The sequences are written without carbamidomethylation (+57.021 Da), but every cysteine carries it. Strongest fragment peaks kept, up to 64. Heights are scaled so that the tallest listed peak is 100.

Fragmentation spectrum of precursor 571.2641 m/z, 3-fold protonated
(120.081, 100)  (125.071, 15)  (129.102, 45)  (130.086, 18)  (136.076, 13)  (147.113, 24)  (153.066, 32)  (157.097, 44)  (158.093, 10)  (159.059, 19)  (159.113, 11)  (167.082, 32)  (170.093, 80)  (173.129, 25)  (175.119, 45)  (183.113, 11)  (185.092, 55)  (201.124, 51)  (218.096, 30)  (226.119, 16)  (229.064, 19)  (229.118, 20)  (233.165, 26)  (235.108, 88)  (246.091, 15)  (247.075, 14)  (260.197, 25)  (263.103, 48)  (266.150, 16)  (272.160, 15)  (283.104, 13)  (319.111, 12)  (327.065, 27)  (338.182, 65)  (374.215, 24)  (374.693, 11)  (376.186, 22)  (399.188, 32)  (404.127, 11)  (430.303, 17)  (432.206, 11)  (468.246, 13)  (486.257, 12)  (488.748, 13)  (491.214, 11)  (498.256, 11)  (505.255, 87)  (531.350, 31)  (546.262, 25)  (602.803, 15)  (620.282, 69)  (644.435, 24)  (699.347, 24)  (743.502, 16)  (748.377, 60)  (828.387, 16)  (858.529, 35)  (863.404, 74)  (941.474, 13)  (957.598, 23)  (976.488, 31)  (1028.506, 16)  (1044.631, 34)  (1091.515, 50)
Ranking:
1) NMDFLDIDKDMAQR (99%)
Mods: none | Elemental formula: C71H114N20O25S2 | Calculated mass: 1710.7705 Da | Intensity explained: 38% | Neutral mass: 1710.770 Da | Order taken from the database: N1-M2, D3-F4, A12-Q13
Peak assignments:
120.081  F immonium
158.093  y1-NH3
175.119  y1
218.096  a2
229.064  b2-NH3
246.091  b2
374.215  y3
374.693  y6(2+)
376.186  internal DFL
432.206  y7(2+)
488.748  y8(2+)
491.214  internal DFLD
505.255  y4
546.262  y9(2+)
602.803  y10(2+)
620.282  y5
748.377  y6
863.404  y7
976.488  y8
1091.515  y9

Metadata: organism=Staphylococcus aureus. Sample details: strain: SA191REV (sequence type 239); material: cells; medium: LB. Protein digestion was performed with trypsin. The data come from Q Exactive HF.